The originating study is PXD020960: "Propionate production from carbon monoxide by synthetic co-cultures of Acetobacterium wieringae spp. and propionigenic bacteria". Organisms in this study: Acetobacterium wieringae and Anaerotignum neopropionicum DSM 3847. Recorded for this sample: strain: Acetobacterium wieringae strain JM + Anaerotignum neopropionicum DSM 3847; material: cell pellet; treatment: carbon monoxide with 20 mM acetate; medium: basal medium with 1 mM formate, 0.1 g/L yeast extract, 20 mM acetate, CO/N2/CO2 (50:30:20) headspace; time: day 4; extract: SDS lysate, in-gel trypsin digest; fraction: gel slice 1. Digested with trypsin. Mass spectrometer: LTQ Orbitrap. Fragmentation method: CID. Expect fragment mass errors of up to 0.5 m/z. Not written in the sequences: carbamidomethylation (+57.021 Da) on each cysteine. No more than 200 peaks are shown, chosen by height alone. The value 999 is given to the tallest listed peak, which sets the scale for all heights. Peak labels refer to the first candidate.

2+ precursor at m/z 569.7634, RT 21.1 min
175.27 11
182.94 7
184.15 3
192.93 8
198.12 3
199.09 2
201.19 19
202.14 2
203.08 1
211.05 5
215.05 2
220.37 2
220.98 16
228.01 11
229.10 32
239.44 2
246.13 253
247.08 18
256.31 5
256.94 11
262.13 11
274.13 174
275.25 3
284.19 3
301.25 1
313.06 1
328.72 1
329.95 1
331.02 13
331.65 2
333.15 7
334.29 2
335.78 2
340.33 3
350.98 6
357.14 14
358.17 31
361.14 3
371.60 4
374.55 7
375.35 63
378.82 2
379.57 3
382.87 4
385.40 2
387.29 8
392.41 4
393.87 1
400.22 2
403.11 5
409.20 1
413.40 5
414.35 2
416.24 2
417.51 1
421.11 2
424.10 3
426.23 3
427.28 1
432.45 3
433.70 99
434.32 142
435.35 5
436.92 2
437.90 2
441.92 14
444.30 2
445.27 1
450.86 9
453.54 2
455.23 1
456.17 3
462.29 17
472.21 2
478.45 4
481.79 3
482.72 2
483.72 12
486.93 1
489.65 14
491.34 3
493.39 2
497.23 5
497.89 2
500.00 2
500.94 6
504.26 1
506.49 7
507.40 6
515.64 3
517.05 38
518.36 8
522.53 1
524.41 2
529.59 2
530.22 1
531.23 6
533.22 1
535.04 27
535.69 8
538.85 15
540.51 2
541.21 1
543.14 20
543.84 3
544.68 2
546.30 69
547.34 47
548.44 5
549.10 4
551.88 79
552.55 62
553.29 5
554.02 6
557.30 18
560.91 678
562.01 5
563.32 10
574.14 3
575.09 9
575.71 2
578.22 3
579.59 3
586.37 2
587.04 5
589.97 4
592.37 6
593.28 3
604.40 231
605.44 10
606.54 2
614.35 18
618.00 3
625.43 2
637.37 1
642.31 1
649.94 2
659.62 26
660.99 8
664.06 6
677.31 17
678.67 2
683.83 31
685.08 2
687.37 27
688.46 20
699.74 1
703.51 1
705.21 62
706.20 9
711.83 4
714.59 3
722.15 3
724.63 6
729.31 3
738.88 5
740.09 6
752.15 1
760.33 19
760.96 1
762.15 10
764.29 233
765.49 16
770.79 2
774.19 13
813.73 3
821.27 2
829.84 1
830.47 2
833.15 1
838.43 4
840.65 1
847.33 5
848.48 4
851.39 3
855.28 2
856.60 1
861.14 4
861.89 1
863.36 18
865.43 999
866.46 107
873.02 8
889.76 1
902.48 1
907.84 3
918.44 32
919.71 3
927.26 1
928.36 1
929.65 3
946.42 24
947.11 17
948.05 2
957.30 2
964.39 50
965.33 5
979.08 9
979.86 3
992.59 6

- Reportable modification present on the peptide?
  No, there is none to report.

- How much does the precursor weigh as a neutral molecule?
  That works out to 1137.512 Da: (m/z − 1.00728) × 2.

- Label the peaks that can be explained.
  434.32 y3, 604.40 y5, 764.29 y6, 865.43 y7, 433.70 y7(2+), 375.35 b3, 535.04 b4, 705.21 b6, 964.39 b8, 358.17 b3-17, 517.05 b4-18, 687.37 b6-18, 946.42 b8-18, 246.13 a2, 274.13 b2 or y2, 560.91 precursor-18(2+), 435.35 y3 isotope, 605.44 y5 isotope, 706.20 b6 isotope, 866.46 y7 isotope, 965.33 b8 isotope

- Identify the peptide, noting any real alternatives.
  1. CITCGLCVR (high, 99%)